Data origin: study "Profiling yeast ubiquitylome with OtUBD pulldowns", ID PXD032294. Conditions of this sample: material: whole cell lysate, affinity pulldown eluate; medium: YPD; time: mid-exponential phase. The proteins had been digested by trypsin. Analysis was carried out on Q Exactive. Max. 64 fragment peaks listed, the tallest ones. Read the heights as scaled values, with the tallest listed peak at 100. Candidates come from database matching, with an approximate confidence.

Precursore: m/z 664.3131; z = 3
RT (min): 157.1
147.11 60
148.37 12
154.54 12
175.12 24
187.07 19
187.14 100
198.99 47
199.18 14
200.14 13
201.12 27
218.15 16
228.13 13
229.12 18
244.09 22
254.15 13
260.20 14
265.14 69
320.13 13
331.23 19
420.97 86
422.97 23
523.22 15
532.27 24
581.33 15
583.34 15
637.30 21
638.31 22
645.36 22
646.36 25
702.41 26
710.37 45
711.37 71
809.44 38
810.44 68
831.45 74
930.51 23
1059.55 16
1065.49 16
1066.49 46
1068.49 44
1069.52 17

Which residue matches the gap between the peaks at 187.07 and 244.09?
They sit 57.02 apart, and that matches glycine (G) (residue mass 57.02).

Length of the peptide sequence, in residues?
18 residues.

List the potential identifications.
DAGVEEEMAEVEEEIAIK
P(correct): 0.99

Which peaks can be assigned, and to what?
m/z 831.45: y(7)
m/z 147.11: y(1)
m/z 702.41: y(6)
m/z 930.51: y(8)
m/z 244.09: b(3)
m/z 331.23: y(3)
m/z 187.07: b(2)
m/z 1059.55: y(9)
m/z 260.20: y(2)
m/z 228.13: int. AGV

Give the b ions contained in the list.
b2 and b3.

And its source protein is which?
Divalent cation/proton antiporter GDT1 (GDT1, P38301), residues 130 to 147.

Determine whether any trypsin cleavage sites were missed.
Count: 0.

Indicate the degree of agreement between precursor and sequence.
Computed m/z 664.3102, giving +4.3 ppm error.